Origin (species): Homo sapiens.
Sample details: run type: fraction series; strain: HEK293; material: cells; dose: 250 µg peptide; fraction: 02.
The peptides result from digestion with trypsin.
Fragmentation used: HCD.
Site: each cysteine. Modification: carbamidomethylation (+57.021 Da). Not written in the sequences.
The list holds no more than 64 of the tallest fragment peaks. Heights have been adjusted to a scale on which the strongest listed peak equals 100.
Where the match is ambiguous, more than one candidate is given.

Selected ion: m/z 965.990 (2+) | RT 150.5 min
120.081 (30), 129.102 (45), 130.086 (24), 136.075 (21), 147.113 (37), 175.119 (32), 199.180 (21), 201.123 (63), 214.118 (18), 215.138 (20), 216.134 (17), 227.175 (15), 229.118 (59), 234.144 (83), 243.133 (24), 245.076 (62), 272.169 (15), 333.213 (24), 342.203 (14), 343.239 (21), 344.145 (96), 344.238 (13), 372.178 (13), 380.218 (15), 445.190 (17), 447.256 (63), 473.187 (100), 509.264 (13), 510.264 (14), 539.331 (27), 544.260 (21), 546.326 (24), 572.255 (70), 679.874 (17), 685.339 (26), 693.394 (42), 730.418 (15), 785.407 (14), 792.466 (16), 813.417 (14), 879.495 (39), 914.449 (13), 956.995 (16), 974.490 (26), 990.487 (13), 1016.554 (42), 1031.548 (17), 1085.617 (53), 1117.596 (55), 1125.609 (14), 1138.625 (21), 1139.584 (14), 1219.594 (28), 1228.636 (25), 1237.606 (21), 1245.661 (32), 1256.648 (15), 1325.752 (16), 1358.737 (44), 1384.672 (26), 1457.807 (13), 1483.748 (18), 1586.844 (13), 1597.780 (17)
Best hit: DLDEVLQTHSVFVNVSK picked at isotope +1
Posterior probability: 0.90
Molecular formula: C85H136N22O29 | Calculated mass: 1928.9844 Da | Intensity explained: 73% | Backbone bonds with an ion: 15 of 16 | Protein's organism: Homo sapiens | Observed mass: 1929.965 Da (M+1 peak) | Order taken from the database: D1-L2
Fragment assignments:
120.081 30 Imm-F
129.102 45 y1-H2O
130.086 24 y1-NH3
136.075 21 ?
147.113 37 y1
175.119 32 ?
199.180 21 ?
201.123 63 a2
214.118 18 int(VN)
215.138 20 ?
216.134 17 y2-H2O
227.175 15 ?
229.118 59 b2
234.144 83 y2
243.133 24 ?
245.076 62 int(DE)
272.169 15 ?
333.213 24 y3
342.203 14 int(EVL)
343.239 21 ?
344.145 96 b3
344.238 13 ?
372.178 13 ?
380.218 15 ?
445.190 17 a4
447.256 63 y4
473.187 100 b4
509.264 13 ?
510.264 14 ?
539.331 27 ?
544.260 21 a5
546.326 24 y5
572.255 70 b5
679.874 17 y12++
685.339 26 b6
693.394 42 y6
730.418 15 ?
785.407 14 ?
792.466 16 y7
813.417 14 ?
879.495 39 y8
914.449 13 b8
956.995 16 precursor-NH3++
974.490 26 ?
990.487 13 ?
1016.554 42 y9
1031.548 17 ?
1085.617 53 ?
1117.596 55 y10
1125.609 14 ?
1138.625 21 ?
1139.584 14 ?
1219.594 28 b11-H2O
1228.636 25 y11-NH3
1237.606 21 b11
1245.661 32 y11
1256.648 15 ?
1325.752 16 ?
1358.737 44 y12
1384.672 26 b12
1457.807 13 y13
1483.748 18 b13
1586.844 13 y14
1597.780 17 b14